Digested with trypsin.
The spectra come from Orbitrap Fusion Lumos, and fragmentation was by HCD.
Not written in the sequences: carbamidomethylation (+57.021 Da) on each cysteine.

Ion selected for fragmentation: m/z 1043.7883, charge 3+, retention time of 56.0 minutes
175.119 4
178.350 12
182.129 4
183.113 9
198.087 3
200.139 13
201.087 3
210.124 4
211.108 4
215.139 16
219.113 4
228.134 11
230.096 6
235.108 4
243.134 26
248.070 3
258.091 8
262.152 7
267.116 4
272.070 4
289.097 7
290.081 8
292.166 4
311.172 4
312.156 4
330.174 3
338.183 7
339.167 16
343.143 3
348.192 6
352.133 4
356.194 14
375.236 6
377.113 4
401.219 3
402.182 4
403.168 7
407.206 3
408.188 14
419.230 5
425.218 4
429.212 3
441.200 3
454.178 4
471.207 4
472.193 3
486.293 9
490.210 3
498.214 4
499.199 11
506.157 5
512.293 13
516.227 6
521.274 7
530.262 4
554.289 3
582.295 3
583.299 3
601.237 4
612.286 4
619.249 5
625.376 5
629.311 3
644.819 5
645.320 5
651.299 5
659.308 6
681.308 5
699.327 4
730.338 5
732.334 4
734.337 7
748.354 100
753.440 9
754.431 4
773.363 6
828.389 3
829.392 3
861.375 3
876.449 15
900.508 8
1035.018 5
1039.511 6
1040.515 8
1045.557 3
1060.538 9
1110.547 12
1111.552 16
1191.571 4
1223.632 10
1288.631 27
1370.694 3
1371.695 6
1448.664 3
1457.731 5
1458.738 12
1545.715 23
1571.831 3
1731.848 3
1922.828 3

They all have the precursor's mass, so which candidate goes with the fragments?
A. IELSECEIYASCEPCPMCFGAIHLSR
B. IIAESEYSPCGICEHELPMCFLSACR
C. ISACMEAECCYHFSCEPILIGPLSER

Select A (IELSECEIYASCEPCPMCFGAIHLSR).

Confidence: 99%
Fragment ions: 1288.631 (y(11)); 243.134 (b(2)); 1545.715 (y(13)); 215.139 (a(2)); 512.293 (y(4)); 1060.538 (y(9)); 753.440 (y(7)); 900.508 (y(8)); 338.183 (internal HLS); 403.168 (internal CEI); 262.152 (y(2)); 375.236 (y(3)); 773.363 (y(13)(2+)); 348.192 (internal IYA); 625.376 (y(5)); 645.320 (y(11)(2+)+i); 644.819 (y(11)(2+)); 506.157 (internal SECE); 175.119 (y(1)); 377.113 (internal SEC); 1191.571 (y(10)); 1448.664 (y(12)); 861.375 (b(7))
Probable co-eluting peptide: QVQCISFIAYKPPSFTEA, 2+, precursor 1043.52. Ions: 228.134 (b(2)); 356.194 (b(3)); 516.227 (b(4)); 629.311 (b(5)); 651.299 (y(6)); 748.354 (y(7)); 876.449 (y(8)); 1039.511 (y(9)); 1110.547 (y(10)); 1223.632 (y(11)); 1370.694 (y(12)); 1457.731 (y(13))